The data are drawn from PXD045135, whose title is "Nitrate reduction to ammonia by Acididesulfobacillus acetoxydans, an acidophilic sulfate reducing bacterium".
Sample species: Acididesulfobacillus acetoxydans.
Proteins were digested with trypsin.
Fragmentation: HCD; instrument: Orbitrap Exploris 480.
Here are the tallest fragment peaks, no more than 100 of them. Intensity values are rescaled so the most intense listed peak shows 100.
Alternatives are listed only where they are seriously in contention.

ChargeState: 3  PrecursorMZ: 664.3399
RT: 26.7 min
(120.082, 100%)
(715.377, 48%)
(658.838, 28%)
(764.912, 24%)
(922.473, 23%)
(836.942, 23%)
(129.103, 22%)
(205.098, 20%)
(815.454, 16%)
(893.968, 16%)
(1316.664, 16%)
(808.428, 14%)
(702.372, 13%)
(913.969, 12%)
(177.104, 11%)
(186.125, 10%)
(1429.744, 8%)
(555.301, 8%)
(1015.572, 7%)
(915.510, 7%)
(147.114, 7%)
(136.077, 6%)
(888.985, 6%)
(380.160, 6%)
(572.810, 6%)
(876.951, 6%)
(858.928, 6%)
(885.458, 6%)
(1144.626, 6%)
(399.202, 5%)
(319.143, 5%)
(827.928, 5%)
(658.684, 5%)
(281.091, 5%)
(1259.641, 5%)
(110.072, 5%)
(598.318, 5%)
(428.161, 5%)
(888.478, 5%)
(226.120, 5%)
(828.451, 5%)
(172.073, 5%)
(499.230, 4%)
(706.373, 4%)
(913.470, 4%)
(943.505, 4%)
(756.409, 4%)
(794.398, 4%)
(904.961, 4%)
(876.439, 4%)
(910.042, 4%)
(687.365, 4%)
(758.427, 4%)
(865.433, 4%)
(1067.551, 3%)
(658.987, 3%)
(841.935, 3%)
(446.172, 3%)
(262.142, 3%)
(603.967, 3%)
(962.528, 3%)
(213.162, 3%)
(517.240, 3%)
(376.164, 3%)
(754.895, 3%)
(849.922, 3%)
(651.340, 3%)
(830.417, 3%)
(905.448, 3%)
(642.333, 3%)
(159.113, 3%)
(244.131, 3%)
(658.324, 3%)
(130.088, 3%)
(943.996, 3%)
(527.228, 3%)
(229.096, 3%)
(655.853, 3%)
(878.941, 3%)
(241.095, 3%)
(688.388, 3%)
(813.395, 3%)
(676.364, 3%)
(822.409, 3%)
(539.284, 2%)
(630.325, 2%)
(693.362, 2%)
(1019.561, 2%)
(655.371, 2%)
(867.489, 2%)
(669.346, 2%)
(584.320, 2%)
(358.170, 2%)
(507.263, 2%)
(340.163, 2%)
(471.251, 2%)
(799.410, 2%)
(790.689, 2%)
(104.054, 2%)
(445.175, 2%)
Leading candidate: FGNGSVLGDETVLFRHDK
Certainty: secure
Mods: none; Formula: C88H135N25O28; Monoisotopic mass: 1989.9908 Da; Intensity explained: 71%; Bond coverage: 16 of 17; Taxon: Acididesulfobacillus acetoxydans
Matched peaks: imm(H) at 110.072, imm(F) at 120.082, y1-H2O+ at 129.103, y1-NH3+ at 130.088, y1+ at 147.114, int(GN) at 172.073, a2+ at 177.104, b2+ at 205.098, int(VL) at 213.162, int(GNG) at 229.096, y2-H2O+ at 244.131, y2+ at 262.142, b3+ at 319.143, b4+ at 376.164, y3+ at 399.202, b5-NH3+ at 446.172, y4+ at 555.301, y9++ at 572.810, y10++ at 630.325, y11++ at 658.838, y5+ at 702.372, y12-H2O++ at 706.373, y12++ at 715.377, y13-NH3++ at 756.409, y13++ at 764.912, y14++ at 808.428, y6+ at 815.454, y15-H2O++ at 827.928, y15++ at 836.942, b16++ at 865.433, y16-NH3++ at 885.458, y16++ at 893.968, y17-H2O++ at 913.470, y17-NH3++ at 913.969, y17++ at 922.473, y8+ at 1015.572, y9+ at 1144.626, y10+ at 1259.641, y11+ at 1316.664, y12+ at 1429.744